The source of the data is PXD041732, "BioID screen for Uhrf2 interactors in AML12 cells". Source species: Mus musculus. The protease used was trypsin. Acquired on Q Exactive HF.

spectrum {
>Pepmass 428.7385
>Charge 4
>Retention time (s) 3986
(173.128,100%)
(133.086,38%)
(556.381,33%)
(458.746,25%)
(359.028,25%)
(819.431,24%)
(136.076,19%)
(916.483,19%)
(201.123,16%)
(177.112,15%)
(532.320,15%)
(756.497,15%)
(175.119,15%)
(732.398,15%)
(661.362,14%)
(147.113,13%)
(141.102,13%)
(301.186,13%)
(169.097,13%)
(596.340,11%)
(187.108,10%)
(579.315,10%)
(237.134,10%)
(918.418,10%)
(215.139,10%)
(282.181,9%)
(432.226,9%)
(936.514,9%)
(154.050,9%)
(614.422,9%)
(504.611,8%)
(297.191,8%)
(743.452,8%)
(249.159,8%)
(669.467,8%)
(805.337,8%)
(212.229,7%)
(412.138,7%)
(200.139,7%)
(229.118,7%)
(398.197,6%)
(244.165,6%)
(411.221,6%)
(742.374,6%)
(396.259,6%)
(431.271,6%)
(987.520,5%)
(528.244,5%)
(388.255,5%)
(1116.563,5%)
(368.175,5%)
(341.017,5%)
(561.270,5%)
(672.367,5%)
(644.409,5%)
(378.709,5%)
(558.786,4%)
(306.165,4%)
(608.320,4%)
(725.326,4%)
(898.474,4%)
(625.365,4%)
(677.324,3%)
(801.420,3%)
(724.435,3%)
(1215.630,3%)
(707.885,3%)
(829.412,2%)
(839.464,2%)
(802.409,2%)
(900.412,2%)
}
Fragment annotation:
ion	m/z
PA-CO internal	141.102
PA internal	169.097
a_2	173.128
y_1	175.119
AK internal	200.139
b_2	201.123
VE internal	229.118
b_5++	249.159
IPA internal	282.181
PAK internal	297.191
y_8+++	306.165
y_14++++	378.709
PAKV internal	396.259
y_3	431.271
y_8++	458.746
y_14+++	504.611
y_4	532.320
y_10++	558.786
PAKVEA internal	596.340
y_11++	608.320
y_5	661.362
y_12++	672.367
y_13++	707.885
y_6	732.398
y_7-H2O	801.420
y_7-NH3	802.409
y_7	819.431
y_8-H2O	898.474
y_8	916.483
y_9	987.520
y_10	1116.563
y_11	1215.630
First choice: SIPAKVEAPSAETQKR (firm, 99%)
Molecular formula: C73H126N22O25 | Backbone bonds with an ion: 13 of 15 | Source protein: Proliferation marker protein Ki-67 (Mki67, E9PVX6) | Position in protein: 387-402 | Species: Mus musculus | Neutral mass: 1710.925 Da | Order taken from the database: S1-I2, Q14-K15
Another precursor seems to contribute: MVHIDEEMGPK (3+), giving y_1 147.113, y_2 244.165, y_3 301.186, b_3 368.175, y_4 432.226, y_5 561.270, b_6 725.326, y_7 805.337, y_8 918.418